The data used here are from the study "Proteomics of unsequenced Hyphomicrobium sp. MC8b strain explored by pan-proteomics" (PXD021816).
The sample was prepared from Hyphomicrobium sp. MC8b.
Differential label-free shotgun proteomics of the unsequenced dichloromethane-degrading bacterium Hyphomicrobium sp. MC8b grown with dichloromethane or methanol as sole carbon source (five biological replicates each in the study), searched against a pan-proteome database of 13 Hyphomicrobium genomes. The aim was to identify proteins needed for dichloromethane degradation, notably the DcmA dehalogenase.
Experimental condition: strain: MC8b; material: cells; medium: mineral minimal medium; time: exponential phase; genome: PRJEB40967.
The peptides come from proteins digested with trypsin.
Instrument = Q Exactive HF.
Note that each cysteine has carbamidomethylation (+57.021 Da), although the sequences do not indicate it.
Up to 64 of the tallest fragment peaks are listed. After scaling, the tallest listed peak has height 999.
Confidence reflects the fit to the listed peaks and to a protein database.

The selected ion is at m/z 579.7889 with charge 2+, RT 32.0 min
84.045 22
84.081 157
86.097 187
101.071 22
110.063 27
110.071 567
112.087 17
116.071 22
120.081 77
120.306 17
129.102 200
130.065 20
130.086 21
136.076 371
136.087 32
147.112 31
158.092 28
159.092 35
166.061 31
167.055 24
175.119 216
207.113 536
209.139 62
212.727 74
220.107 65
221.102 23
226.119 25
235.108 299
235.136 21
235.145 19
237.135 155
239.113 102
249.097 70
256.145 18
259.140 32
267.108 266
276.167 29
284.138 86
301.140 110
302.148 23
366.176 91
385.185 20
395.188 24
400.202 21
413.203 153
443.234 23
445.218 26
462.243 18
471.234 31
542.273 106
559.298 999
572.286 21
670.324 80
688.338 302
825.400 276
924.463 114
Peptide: AYVHEPWTR, probability 99%
Monoisotopic mass: 1157.5618 Da
Precursor neutral mass: 1157.563 Da
Order not fixed by the main ion series: A1-Y2
Ion assignments:
84.045 → immonium E-H2O
110.071 → immonium H
112.087 → immonium R-NH3
136.076 → immonium Y
158.092 → y1-NH3
159.092 → immonium W
175.119 → y1
207.113 → a2
209.139 → internal VH-CO
235.108 → b2
237.135 → internal VH
239.113 → internal HE-CO
249.097 → internal HE-H2O
256.145 → internal PW-CO
259.140 → y2-NH3
267.108 → internal HE
276.167 → y2
284.138 → internal PW
366.176 → internal VHE
385.185 → internal PWT
413.203 → y6²⁺
445.218 → y3-NH3
462.243 → y3
471.234 → b4
542.273 → y4-NH3
559.298 → y4
670.324 → y5-H2O
688.338 → y5
825.400 → y6
924.463 → y7